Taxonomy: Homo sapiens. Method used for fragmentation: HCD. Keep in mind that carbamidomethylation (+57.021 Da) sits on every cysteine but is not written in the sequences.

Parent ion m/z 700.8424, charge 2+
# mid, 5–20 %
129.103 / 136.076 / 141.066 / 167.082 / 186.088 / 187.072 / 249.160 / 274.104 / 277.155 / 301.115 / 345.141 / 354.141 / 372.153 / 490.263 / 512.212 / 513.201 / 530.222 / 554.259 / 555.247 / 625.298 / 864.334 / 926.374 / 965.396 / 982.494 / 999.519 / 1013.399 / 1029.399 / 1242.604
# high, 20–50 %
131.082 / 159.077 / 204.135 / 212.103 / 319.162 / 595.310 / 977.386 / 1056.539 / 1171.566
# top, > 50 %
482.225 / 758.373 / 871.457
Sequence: ASADGQIYIYDGK
ID confidence: secure
Formula: C62H93N15O22; Monoisotopic mass: 1399.6620 Da; Matched intensity: 86%; Cleavages seen: 10 of 12; Protein: WD repeat-containing protein 1 (WDR1, O75083); Location: 207-219; Organism: Homo sapiens; Neutral mass: 1399.670 Da
Interpreted peaks: [(129.103, "y1-H2O"), (131.082, "a2"), (136.076, "immonium Y"), (141.066, "b2-H2O"), (159.077, "b2"), (186.088, "int. GQ"), (187.072, "int. AD"), (204.135, "y2"), (212.103, "b3-H2O"), (249.160, "int. IY-CO"), (274.104, "int. SAD"), (277.155, "int. IY"), (301.115, "int. DGQ"), (319.162, "y3"), (345.141, "b4"), (372.153, "int. ADGQ"), (482.225, "y4"), (512.212, "b6-H2O"), (530.222, "b6"), (555.247, "int. YIYD"), (595.310, "y5"), (625.298, "b7-H2O"), (758.373, "y6"), (871.457, "y7"), (982.494, "y8-NH3"), (999.519, "y8"), (1056.539, "y9"), (1171.566, "y10"), (1242.604, "y11")]